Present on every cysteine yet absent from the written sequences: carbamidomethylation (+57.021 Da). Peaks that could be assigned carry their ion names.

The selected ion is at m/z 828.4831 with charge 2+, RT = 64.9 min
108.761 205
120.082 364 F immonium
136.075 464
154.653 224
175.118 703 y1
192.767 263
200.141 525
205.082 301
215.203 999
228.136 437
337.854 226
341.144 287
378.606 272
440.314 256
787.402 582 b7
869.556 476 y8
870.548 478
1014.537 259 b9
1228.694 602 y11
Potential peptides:
1) TGLRPFDVQLLGALR (confidence 90%)
PTMs: none
Chemical formula: C75H126N22O20
Calculated mass: 1654.9519 Da
Error: -0.1 ppm
Intensity explained: 38%
Bond coverage: 4 of 14
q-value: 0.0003
From protein: Protein translocase subunit SecA 2 (secA2, P9WGP3)
Location: 116-130
Taxon: Mycobacterium tuberculosis
Measured neutral mass: 1654.952 Da

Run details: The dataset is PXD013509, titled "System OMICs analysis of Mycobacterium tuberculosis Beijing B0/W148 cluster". Sample species: Mycobacterium tuberculosis. Protease for the digest: trypsin. The experiment used Q Exactive as its mass spectrometer.